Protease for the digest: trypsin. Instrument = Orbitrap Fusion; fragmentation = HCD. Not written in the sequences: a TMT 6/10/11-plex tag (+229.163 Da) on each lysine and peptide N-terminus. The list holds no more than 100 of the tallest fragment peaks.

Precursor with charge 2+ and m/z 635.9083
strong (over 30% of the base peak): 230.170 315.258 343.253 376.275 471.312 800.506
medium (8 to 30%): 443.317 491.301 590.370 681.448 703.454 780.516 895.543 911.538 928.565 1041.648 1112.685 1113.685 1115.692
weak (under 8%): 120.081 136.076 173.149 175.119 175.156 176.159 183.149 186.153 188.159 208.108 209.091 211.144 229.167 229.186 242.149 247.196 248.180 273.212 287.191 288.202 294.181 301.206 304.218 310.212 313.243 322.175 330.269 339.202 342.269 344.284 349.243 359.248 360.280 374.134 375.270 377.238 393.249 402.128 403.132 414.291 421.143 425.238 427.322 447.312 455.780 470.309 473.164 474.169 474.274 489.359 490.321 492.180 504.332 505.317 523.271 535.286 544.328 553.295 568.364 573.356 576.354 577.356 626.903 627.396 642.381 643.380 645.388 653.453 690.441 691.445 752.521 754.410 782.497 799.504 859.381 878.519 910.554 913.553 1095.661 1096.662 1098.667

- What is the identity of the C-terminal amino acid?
  Lysine, K.

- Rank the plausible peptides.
  LQPIVDK
Assignment confidence: 99%
Not ruled out: none close

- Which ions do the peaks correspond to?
  183.149 int(PI-CO), 211.144 int(PI), 230.170 cleaved tag, 310.212 int(PIV), 315.258 a1+, 339.202 int(QPI), 343.253 b1+, 359.248 y1-NH3+, 376.275 y1+, 425.238 int(PIVD), 443.317 a2+, 455.780 y6-H2O++, 471.312 b2+, 474.274 y2-NH3+, 491.301 y2+, 568.364 b3+, 590.370 y3+, 626.903 precursor-H2O++, 627.396 precursor-NH3++, 653.453 a4+, 681.448 b4+, 703.454 y4+, 752.521 a5+, 780.516 b5+, 782.497 y5-H2O+, 800.506 y5+, 878.519 b6-NH3+, 895.543 b6+, 910.554 y6-H2O+, 911.538 y6-NH3+, 928.565 y6+

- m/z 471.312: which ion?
  At m/z 471.312 the ion is b2+, which denotes the first 2 residues (LQ), charge 1+.

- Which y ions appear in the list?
  y1, y2, y3, y4, y5 and y6.